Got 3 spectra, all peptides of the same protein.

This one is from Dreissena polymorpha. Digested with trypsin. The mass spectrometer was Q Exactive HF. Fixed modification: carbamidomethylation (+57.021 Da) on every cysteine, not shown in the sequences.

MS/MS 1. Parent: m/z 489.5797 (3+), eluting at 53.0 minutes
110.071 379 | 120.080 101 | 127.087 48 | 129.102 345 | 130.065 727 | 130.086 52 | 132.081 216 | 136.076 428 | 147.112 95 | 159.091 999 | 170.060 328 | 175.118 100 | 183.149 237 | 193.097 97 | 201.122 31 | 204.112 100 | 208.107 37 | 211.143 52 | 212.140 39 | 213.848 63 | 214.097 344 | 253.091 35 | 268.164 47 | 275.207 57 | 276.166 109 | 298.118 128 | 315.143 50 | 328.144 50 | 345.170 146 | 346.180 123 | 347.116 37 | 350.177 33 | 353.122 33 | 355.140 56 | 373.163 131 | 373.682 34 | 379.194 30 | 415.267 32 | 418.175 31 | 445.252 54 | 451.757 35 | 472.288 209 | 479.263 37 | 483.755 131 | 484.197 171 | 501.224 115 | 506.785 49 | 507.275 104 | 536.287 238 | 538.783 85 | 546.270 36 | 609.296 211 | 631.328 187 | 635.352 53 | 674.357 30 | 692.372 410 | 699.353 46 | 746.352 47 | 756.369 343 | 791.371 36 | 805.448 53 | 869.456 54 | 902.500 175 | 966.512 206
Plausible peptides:
1. WWQPLGYGGM(+15.99)KK (firm)
Peak assignments:
147.112 y1 +K
275.207 y2 +K
479.263 y4 +GM(+15.99)
536.287 y5 +G
699.353 y6 +Y
350.177 y6^2
756.369 y7 +G
869.456 y8 +L
966.512 y9 +P
483.755 y9^2
373.163 b2 +WW
501.224 b3 +Q
129.102 y1-H2O
130.086 y1-NH3
415.267 y4-CH4SO
472.288 y5-CH4SO
635.352 y6-CH4SO
692.372 y7-CH4SO
451.757 y9-CH4SO^2
484.197 b3-NH3
345.170 a2
268.164 PLG internal
136.076 immonium Y
159.091 immonium W

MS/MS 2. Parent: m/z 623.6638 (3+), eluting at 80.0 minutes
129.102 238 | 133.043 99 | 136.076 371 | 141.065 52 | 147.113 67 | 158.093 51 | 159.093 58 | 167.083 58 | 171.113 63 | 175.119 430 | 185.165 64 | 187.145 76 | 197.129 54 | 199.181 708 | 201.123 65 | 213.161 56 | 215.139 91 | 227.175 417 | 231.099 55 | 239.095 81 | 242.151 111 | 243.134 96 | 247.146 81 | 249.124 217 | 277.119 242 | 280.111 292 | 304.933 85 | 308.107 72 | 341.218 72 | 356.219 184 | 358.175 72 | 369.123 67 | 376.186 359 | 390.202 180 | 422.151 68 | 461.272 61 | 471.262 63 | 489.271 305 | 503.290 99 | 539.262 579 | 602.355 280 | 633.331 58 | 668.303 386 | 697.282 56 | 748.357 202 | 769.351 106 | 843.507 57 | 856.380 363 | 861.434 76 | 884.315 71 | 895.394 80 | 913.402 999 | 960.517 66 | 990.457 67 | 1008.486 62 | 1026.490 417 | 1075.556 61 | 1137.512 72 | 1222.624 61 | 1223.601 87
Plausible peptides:
1. IIEFVLQIGSTESNYR (firm)
Peak assignments:
175.119 y1 +R
539.262 y4 +SNY
668.303 y5 +E
769.351 y6 +T
856.380 y7 +S
913.402 y8 +G
1026.490 y9 +I
227.175 b2 +II
356.219 b3 +E
503.290 b4 +F
602.355 b5 +V
843.507 b7 +LQ
158.093 y1-NH3
895.394 y8-H2O
1008.486 y9-H2O
1137.512 y10-NH3
199.181 a2
171.113 IG internal
185.165 VL-CO internal
213.161 VL internal
215.139 IE-CO internal
231.099 TE internal
242.151 LQ internal
243.134 IE internal
247.146 FV internal
249.124 EF-CO internal
277.119 EF internal
341.218 VLQ internal
358.175 EFV-H2O internal
376.186 EFV internal
390.202 IEF internal
489.271 IEFV internal
136.076 immonium Y

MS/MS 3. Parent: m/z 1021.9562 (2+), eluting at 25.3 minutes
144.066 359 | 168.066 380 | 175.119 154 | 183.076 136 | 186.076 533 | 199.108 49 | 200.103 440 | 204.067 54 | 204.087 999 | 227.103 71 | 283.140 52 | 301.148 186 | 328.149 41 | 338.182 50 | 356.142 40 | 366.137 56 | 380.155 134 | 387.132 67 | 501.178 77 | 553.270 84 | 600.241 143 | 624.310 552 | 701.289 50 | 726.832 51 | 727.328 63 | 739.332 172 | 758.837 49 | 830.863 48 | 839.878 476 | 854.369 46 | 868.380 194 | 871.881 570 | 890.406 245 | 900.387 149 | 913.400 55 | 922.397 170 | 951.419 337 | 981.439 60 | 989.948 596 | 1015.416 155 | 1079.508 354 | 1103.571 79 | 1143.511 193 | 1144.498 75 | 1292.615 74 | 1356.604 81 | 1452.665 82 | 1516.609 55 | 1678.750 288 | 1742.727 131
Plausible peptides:
1. AQTPECNVKM(+15.99)EDASQYR (good)
Peak assignments:
175.119 y1 +R
338.182 y2 +Y
553.270 y4 +SQ
624.310 y5 +A
739.332 y6 +D
868.380 y7 +E
1015.416 y8 +M(+15.99)
1143.511 y9 +K
1356.604 y11 +NV
758.837 y12^2 +C
1742.727 y14 +PE
871.881 y14^2
922.397 y15^2 +T
200.103 b2 +AQ
301.148 b3 +T
900.387 b8
951.419 y8-CH4SO
1079.508 y9-CH4SO
1292.615 y11-CH4SO
726.832 y12-CH4SO^2
1678.750 y14-CH4SO
839.878 y14-CH4SO^2
890.406 y15-CH4SO^2
913.400 y15-H2O^2
183.076 b2-NH3
283.140 b3-H2O
701.289 b12-H2O^2
989.948 p-CH4SO^2
328.149 TPE internal
387.132 PEC internal
501.178 PECN internal
600.241 PECNV internal
727.328 y12-CH4SO^2+i

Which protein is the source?
Reelin (DPMN_131701, A0A9D4FR46).